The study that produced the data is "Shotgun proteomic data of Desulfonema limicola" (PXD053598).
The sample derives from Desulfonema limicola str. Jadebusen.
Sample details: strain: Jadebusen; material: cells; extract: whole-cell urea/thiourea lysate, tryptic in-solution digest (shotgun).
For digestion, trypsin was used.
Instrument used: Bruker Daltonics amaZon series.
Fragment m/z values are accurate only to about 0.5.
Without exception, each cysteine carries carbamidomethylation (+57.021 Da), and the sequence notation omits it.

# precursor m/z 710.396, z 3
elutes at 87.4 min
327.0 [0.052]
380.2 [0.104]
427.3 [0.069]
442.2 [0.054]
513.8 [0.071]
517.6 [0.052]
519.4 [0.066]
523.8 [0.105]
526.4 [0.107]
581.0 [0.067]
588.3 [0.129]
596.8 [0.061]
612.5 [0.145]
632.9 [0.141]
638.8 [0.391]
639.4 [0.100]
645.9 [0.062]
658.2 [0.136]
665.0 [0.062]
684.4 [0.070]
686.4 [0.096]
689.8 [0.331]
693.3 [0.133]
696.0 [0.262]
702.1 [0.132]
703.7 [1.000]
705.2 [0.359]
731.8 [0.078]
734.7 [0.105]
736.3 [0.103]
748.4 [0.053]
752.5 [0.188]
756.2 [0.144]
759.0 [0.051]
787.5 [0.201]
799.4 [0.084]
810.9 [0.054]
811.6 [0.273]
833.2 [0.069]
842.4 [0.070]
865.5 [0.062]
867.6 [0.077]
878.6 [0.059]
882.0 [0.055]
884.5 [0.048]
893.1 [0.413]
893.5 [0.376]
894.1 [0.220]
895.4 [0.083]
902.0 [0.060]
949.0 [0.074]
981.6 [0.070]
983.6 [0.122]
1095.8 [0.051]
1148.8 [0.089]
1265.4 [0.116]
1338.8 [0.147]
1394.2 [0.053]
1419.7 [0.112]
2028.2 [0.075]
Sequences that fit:
1) TDKPNPVLPSQLHNAAIVSK	confident, 99%
Modifications: none; Formula: C94H157N27O29; Protein match: Extracellular solute-binding protein, family 5 (dnl_52970, A0A975BCM1); Organism: Desulfonema limicola; Residues the ladder does not order: P6-V7, P9-L12, I17-K20
Assigned peaks:
- b4, 442.2
- y6, 588.3
- y12++ or b18+++, 632.9
- y18+++, 638.8
- b12++, 645.9
- y7-H2O, 684.4
- y13++, 689.8
- y7, 702.1
- b13-H2O++, 705.2
- b7, 752.5
- y15++, 787.5
- b16++, 842.4
- b8, 865.5
- y17++, 893.1
- y19, 2028.2